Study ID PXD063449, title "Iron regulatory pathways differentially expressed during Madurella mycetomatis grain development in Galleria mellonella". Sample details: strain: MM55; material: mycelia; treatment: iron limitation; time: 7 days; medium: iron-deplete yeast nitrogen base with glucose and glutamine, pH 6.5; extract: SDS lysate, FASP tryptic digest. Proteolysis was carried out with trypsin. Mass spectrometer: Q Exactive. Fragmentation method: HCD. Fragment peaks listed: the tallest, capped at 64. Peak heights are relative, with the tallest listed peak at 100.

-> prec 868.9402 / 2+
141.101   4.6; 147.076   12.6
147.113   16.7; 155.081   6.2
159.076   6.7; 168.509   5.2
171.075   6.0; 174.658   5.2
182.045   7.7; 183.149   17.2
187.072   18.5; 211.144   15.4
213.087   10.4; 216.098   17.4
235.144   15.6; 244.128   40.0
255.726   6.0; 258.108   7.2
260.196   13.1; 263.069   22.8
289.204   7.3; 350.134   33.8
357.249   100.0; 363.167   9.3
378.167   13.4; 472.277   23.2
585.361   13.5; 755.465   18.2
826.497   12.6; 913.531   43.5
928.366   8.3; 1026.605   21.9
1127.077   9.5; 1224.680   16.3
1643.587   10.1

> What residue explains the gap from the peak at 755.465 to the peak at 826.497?
Observed 71.032, residue mass 71.037, matched to alanine (A).

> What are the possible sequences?
GEYVDM[Oxidation]ISAGILDPLK
Certainty: firm, 99%

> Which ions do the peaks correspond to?
y1: 147.11
y2: 260.20
y3: 357.25
y4: 472.28
y5: 585.36
y7: 755.47
y8: 826.50
y9: 913.53
y10: 1026.61
b2: 187.07
b3: 350.13
y12-CH4SO: 1224.68
a2: 159.08
internal-PL-CO: 183.15
internal-PL: 211.14
internal-DP: 213.09
internal-SAG: 216.10
internal-DM[Oxidation]: 263.07
internal-YVD: 378.17

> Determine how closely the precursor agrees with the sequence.
Expected m/z 868.9424; deviation -2.5 ppm.